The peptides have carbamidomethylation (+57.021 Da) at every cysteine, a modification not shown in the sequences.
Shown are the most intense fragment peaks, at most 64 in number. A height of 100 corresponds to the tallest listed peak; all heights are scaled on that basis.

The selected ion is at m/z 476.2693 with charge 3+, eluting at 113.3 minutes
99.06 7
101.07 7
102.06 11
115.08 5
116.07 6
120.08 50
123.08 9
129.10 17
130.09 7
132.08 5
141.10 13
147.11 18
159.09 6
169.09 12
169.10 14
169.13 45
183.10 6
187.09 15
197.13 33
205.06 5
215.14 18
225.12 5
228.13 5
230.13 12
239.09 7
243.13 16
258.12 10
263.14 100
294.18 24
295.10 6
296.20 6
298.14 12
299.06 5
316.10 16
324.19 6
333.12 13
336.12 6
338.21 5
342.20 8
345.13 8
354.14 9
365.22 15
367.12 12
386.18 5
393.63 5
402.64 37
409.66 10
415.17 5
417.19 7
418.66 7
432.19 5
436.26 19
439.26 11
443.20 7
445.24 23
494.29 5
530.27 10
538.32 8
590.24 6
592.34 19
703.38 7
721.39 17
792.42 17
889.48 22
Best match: EIVPVPAEGVAAFK - very high, 99%
Molecular formula: C67H107N15O19
Theoretical neutral mass: 1425.7868 Da
Mass error: -0.5 ppm
Bond coverage: 11 of 13
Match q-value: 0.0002
Neutral mass: 1425.786 Da
Residues the ladder does not order: E1-I2, G9-V10
Peak labels:
* 120.08 = Imm-F
* 294.18 = y2
* 445.24 = y9(2+)
* 889.48 = y9
* 592.34 = y6
* 436.26 = y4
* 147.11 = y1
* 215.14 = a2
* 721.39 = y7
* 129.10 = y1-H2O
* 792.42 = y8
* 243.13 = b2
* 365.22 = y3
* 298.14 = PAE internal
* 102.06 = a1
* 439.26 = b4
* 538.32 = b5
* 342.20 = b3
* 703.38 = y7-H2O
* 130.09 = y1-NH3
* 296.20 = VPV internal
* 324.19 = b3-H2O
* 225.12 = b2-H2O
* 228.13 = GVA internal

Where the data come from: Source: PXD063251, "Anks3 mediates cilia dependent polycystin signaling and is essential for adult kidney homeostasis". The biological source of the sample is Mus musculus. The study asks how Anks3 mediates cilia-dependent polycystin signaling in the kidney. Anks3 was immunoprecipitated from primary kidney cell cultures of an inducible Pkd1 conditional mouse line, with (Pkd1 knockout) or without (wild type) in vitro doxycycline induction, three mice each. The Anks3 interactors and phosphorylation changes were compared by label-free proteomics. Recorded for this sample: strain: Pkd1 flox/flox; Pax8rtTA; TetOCre; material: primary kidney cell culture; extract: anti-Anks3 immunoprecipitate, 75 kDa gel band. Peptides were generated by digestion with trypsin. Recorded on Q Exactive Plus.